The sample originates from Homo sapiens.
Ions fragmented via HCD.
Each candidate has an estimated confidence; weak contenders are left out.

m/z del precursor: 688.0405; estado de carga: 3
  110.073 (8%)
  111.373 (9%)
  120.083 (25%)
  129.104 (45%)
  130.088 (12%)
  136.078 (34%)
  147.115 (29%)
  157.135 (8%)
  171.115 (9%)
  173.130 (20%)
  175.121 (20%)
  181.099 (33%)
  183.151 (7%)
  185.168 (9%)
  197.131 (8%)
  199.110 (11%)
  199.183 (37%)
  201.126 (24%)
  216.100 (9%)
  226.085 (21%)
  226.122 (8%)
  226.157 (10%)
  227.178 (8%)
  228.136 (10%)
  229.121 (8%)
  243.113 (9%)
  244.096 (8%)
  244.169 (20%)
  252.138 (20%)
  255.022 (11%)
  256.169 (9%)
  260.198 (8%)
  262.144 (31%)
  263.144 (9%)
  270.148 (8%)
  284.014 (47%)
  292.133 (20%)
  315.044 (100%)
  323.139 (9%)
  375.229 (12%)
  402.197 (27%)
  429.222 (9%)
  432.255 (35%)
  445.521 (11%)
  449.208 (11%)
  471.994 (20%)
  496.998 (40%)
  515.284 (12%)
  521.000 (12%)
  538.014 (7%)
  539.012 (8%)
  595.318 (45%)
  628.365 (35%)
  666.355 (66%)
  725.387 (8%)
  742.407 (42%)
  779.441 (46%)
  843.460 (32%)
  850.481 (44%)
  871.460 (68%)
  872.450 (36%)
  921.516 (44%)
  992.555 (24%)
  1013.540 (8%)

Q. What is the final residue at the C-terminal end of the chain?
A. K (lysine).

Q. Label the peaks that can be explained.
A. y1 147.115, y2 262.144, y3 375.229, y4 432.255, y5 595.318, y6 666.355, y7 779.441, y8 850.481, y9 921.516, y10 992.555, y1-H2O 129.104, y1-NH3 130.088, int(PTA-H2O) 252.138, int(AAI) 256.169, int(PTA) 270.148, int(AYG) 292.133, int(YGLD) 449.208, imm(Y) 136.078

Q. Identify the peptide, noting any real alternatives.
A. VM[Oxidation]RIINEPTAAAIAYGLDK
Conf.: 0.99

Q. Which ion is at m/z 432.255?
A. m/z 432.255, ion y4, the last 4 residues (GLDK), charge 1+.

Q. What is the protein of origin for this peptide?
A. Endoplasmic reticulum chaperone BiP (HSPA5, P11021), residues 195 to 213.

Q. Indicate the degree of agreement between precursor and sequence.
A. Against the calculated m/z of 688.0382, the error is +3.3 ppm.

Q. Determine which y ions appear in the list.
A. y1, y2, y3, y4, y5, y6, y7, y8, y9 and y10.